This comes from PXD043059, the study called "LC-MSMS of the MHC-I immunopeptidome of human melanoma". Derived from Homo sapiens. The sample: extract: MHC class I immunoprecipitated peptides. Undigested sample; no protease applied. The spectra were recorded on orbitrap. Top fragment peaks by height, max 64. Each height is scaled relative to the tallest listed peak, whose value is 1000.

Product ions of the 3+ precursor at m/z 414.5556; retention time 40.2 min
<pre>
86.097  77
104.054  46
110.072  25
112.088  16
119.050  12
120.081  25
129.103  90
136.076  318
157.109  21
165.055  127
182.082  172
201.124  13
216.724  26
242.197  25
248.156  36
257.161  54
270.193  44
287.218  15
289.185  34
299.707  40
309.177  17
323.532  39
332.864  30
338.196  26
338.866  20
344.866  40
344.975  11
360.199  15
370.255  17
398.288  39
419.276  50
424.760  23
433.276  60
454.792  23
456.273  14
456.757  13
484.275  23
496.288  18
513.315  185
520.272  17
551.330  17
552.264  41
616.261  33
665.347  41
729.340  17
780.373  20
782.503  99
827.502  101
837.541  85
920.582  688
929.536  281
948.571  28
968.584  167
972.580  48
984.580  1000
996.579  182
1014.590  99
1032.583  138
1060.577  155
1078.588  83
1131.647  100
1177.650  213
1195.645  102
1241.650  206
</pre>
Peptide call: RIKDIRM(ox)MY
Certainty: more likely than not
Alternatives: RIKDIRMM(ox)Y (less likely)
The peaks do not settle the modification site.
Protein's organism: Homo sapiens
Measured neutral mass: 1240.645 Da
Matched peaks (best match):
ion	m/z
y1	182.082
y4	616.261
y5	729.340
b2	270.193
b3	398.288
b4	513.315
b4^2+	257.161
b6	782.503
b7	929.536
b8	1060.577
y4-CH4SO	552.264
y5-CH4SO	665.347
y6-CH4SO	780.373
b4-NH3	496.288
b4-H2O^2+	248.156
b7-NH3^2+	456.757
b8-CH4SO	996.579
a2	242.197
a8	1032.583
parent	1241.650
imm. L/I	86.097
imm. M	104.054
imm. R-NH3	112.088
imm. Y	136.076